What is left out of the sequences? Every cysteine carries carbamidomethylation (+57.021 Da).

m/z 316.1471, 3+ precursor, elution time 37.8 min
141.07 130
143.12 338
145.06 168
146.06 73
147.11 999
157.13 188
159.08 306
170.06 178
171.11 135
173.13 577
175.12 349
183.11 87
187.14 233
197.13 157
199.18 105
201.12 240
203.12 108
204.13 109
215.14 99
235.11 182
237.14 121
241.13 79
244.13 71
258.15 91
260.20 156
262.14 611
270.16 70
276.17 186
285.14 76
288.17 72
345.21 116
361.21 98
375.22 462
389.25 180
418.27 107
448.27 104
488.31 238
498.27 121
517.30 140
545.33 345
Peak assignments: 147.11 = y1, 262.14 = y2, 159.08 = a2, 498.27 = y4, 361.21 = y3, 244.13 = y2-H2O
Possible identities:
1) DADFHVDK [high, 98%]
PTMs: none | Precursor error: +0.3 ppm | Bonds covered: 4 of 7 | Precursor neutral mass: 945.419 Da | Stretches of unproven order: D1-F4

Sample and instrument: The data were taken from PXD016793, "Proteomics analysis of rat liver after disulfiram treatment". Sample source (organism): Rattus norvegicus. Digest: trypsin. The peptide ions were fragmented by HCD; the mass spectrometer was Q Exactive.